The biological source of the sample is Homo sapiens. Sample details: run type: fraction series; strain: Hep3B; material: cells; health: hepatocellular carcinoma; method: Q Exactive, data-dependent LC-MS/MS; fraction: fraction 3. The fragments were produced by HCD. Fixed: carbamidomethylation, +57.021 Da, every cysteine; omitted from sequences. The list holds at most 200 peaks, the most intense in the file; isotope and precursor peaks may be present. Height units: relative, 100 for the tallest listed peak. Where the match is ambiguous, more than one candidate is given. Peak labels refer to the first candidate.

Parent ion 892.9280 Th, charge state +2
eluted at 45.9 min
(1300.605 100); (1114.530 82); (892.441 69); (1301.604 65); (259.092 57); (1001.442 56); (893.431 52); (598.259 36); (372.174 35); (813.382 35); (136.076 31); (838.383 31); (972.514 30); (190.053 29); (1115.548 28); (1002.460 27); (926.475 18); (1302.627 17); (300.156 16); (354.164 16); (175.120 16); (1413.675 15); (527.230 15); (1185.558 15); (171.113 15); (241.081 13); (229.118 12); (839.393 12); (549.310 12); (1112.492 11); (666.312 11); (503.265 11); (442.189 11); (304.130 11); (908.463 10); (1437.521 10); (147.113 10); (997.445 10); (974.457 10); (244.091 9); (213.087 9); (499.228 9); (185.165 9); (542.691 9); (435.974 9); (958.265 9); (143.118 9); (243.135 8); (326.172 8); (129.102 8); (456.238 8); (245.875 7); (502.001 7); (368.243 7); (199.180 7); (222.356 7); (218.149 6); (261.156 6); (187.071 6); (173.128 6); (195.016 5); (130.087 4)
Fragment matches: y1 +R 175.120, y4 +FIN 549.310, y6 +CE 838.383, y7 +Y 1001.442, y8 +L 1114.530, y9 +A 1185.558, y10 +N[Deamidated] 1300.605, y11 +L 1413.675, b2 +EE 259.092, b3 +L 372.174, b2-H2O 241.081, b3-H2O 354.164, N[Deamidated]A internal 187.071, LN[Deamidated] internal 229.118, EL internal 243.135, FI internal 261.156, LN[Deamidated]A internal 300.156, imm. Y 136.076, y6 isotope 839.393, y10 isotope 1301.604
Interpretation: EELLN[Deamidated]ALYCEFINR
Reliability: 99%
Mods: deamidation on N5
Monoisotopic mass: 1783.8451 Da
Error: -2.0 ppm
Cleavages seen: 9 of 13
From protein: Transcription elongation factor SPT6 (SUPT6H, Q7KZ85)
Protein positions: 952-965
Species: Homo sapiens
Order taken from the database: C9-E10, F11-N13